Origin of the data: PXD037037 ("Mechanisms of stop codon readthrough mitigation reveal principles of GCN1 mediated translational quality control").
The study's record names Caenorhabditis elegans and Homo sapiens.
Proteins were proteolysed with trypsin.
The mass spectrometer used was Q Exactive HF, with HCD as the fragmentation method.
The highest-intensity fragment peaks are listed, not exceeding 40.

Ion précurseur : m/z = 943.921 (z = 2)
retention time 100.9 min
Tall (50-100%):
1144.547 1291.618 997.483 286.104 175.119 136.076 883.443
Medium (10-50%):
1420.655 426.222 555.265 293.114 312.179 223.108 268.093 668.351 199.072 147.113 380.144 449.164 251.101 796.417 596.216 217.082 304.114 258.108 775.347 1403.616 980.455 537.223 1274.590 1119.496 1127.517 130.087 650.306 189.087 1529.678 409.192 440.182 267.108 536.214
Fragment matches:
175.119 y1 +R
312.179 y2 +H
426.222 y3 +N
555.265 y4 +E
668.351 y5 +I
796.417 y6 +Q
883.443 y7 +S
997.483 y8 +N
1144.547 y9 +F
1291.618 y10 +F
1420.655 y11 +E
217.082 b2 +DT
304.114 b3 +S
596.216 b5 +YE
409.192 y3-NH3
980.455 y8-NH3
1127.517 y9-NH3
1274.590 y10-NH3
1403.616 y11-NH3
199.072 b2-H2O
286.104 b3-H2O
449.164 b4-H2O
189.087 a2
223.108 int(SY-CO)
251.101 int(SY)
293.114 int(YE)
380.144 int(SYE)
440.182 int(YEF)
136.076 imm. Y
ID: DTSYEFFNSQIENHR
Certainty: 99%
PTMs: none
Elemental formula: C82H115N23O29
Theoretical neutral mass: 1885.8231 Da
Intensity explained: 85%
Backbone bonds with an ion: 13 of 14
Protein match: CYtochrome P450 family (cyp-33c8, O02641)
Taxon: Caenorhabditis elegans